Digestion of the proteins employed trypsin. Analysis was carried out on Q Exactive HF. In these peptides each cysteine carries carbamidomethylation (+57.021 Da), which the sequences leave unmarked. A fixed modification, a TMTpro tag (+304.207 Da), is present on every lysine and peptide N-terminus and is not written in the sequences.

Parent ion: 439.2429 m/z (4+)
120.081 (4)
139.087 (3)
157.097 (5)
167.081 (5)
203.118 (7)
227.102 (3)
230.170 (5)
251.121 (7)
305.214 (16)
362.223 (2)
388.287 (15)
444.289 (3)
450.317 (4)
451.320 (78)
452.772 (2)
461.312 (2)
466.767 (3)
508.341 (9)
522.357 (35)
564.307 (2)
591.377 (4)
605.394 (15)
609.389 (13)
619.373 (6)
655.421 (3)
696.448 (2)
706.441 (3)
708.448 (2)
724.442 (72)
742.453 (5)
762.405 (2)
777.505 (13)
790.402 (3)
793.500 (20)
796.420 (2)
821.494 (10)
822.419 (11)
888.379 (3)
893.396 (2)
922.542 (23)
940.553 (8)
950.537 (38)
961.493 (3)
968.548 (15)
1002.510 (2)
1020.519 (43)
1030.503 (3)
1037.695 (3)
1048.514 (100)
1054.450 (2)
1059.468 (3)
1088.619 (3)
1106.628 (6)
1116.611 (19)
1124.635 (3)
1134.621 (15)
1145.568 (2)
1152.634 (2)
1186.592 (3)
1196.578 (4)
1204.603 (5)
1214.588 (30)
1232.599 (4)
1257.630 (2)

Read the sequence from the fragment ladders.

Precursor neutral mass is 1752.942 Da (m/z 439.2429, charge state 4+).

y ladder, read from the C-terminal end, beginning with water plus a proton (19.018):
y1 451.320: +432.302 = K(+304.21)
y2 522.357: +71.037 = A
y3 609.389: +87.032 = S
y4 706.441: +97.052 = P
y 1196.578: +490.137 = an open gap
The gap from the last y ion to the whole peptide (MH+) is 557.37, which corresponds to a gap that fits P + R, after taking off the terminal +304.21 (order open)

b ions: N-terminus first, starting mass one proton (1.007):
b1 461.312: +460.305 = R with the terminal +304.21
b3 655.421: +194.109 = a gap consistent with P + P
b4 822.419: +166.998 = S(+79.97)
b6 1048.514: +226.095 = a gap that fits E + P (order open)
b7 1145.568: +97.054 = P
b8 1232.599: +87.031 = S
(MH+ - H2O) less the final b ion: 503.34 = a gap that fits A + K(+304.21) (order open)

Across the two ladders, b 461.312 to the complement of y 1196.578: 97.07 = P
Across the two ladders, b 655.421 to the complement of y 1196.578: 97.04 = P

These steps get as far as RPPS[Phospho][226.095]PSAK, leaving the gaps open.

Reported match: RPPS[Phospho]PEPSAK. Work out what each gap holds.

PE weighs 226.095, for the gap of 226.095.
The whole peptide comes to 1752.942 Da, against 1752.942 measured.

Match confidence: 0.98
Peak assignments: 227.10 [int(PE)], 305.21 [intact tag], 451.32 [y1], 461.31 [b1], 466.77 [y6++], 522.36 [y2], 591.38 [y3-H2O], 609.39 [y3], 655.42 [b3], 706.44 [y4], 724.44 [b4-H3PO4], 821.49 [b5-H3PO4], 822.42 [b4], 950.54 [b6-H3PO4], 1020.52 [a6], 1030.50 [b6-H2O], 1048.51 [b6], 1134.62 [b8-H3PO4], 1145.57 [b7], 1196.58 [y8], 1204.60 [a8], 1214.59 [b8-H2O], 1232.60 [b8]